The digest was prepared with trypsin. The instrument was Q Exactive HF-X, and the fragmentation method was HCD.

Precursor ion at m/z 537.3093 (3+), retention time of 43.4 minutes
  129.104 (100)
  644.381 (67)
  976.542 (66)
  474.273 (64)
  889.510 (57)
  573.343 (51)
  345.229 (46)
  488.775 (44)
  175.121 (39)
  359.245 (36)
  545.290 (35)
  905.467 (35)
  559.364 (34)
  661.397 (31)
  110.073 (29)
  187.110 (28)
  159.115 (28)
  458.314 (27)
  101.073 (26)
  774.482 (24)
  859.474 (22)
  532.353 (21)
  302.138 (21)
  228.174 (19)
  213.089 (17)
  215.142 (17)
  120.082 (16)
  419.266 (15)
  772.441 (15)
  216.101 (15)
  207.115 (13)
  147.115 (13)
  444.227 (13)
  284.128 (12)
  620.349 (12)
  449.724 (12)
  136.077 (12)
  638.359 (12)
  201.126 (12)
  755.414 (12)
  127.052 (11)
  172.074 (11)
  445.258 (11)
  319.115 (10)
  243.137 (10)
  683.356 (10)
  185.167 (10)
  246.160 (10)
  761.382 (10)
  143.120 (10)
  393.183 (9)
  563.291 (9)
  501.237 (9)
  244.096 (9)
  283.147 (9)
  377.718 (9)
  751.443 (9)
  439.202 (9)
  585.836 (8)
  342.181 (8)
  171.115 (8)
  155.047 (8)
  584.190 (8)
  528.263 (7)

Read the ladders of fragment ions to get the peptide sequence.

The neutral mass is 1608.906 Da for the 3+ precursor at m/z 537.3093.

Series: y; read from: C-terminus; start: water plus a proton (19.018):
y1 175.121: +156.103 = R
y2 246.160: +71.039 = A
y3 359.245: +113.085 = L/I
y4 474.273: +115.028 = D
y5 573.343: +99.070 = V
y6 644.381: +71.038 = A
y7 772.441: +128.060 = Q
y8 859.474: +87.033 = S
Step from the final y ion to the whole peptide (MH+): 750.44 = a gap (residues unknown)

b ladder (N-terminus first), start = proton (1.007):
b2 228.174: +227.167 = a mass that would fit K + V
b 638.359: +410.185 = a gap (residues unknown)
b 751.443: +113.084 = L/I

Combined: [227.167 Da][410.185 Da]LSQAVDLAR. These steps give only the mass of each gap. L = Leu or Ile.

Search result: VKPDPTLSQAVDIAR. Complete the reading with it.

227.167 Da is VK, whose residues add up to 227.163.
410.185 Da is PDPT, whose residues add up to 410.180.
Calculated mass 1608.884 Da; observed 1608.906 Da.

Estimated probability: 0.99
Ion assignments:
  101.073 Q immonium
  175.121 y1
  228.174 b2
  246.160 y2
  359.245 y3
  377.718 y7-18(2+)
  474.273 y4
  573.343 y5
  585.836 y11(2+)
  620.349 b6-18
  638.359 b6
  644.381 y6
  751.443 b7
  755.414 y7-17
  772.441 y7
  859.474 y8